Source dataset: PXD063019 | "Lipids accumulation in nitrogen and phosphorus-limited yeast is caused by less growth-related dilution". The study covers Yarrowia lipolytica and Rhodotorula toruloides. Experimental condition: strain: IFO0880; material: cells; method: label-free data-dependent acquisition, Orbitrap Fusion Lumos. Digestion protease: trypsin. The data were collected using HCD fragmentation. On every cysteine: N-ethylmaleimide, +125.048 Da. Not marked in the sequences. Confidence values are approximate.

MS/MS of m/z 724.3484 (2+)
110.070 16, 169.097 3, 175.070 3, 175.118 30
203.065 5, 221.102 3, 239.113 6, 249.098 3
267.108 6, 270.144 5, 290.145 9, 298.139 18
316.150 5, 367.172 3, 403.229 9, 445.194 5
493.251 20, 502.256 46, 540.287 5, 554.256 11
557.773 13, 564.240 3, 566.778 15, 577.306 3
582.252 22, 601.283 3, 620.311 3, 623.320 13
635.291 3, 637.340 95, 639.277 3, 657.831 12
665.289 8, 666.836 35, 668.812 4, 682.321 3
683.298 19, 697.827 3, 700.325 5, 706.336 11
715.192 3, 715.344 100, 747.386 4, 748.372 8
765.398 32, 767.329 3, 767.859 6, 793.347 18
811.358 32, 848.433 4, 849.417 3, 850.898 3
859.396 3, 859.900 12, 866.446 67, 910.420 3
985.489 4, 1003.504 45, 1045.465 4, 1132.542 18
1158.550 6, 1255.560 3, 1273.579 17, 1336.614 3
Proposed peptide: DSLEHTQPHLDR - 0.99
Molecular formula: C60H94N20O22
Cleavages seen: 11 of 11
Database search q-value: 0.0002
Observed mass: 1446.682 Da
Order taken from the database: none
Fragment annotation: immonium H = 110.07, a2 = 175.07, y1 = 175.12, b2 = 203.07, internal HT-H2O = 221.10, internal HT = 239.11, internal EH-H2O = 249.10, internal EH = 267.11, y2 = 290.15, b3-H2O = 298.14, b3 = 316.15, internal HTQ = 367.17, y3 = 403.23, b4 = 445.19, y8-H2O^2 = 493.25, y8^2 = 502.26, y4 = 540.29, a5 = 554.26, y9-H2O^2 = 557.77, b5-H2O = 564.24, y9^2 = 566.78, b5 = 582.25, y5-NH3 = 620.31, y10^2 = 623.32, y5 = 637.34, y11-H2O^2 = 657.83, b6-H2O = 665.29, y11^2 = 666.84, b6 = 683.30, p-H2O^2 = 715.34, y6-H2O = 747.39, y6-NH3 = 748.37, y6 = 765.40, b7-H2O = 793.35, b7 = 811.36, y7-H2O = 848.43, y7-NH3 = 849.42, y7 = 866.45, y8-H2O = 985.49, y8 = 1003.50, b9 = 1045.47, y9 = 1132.54, b10 = 1158.55, b11-H2O = 1255.56, b11 = 1273.58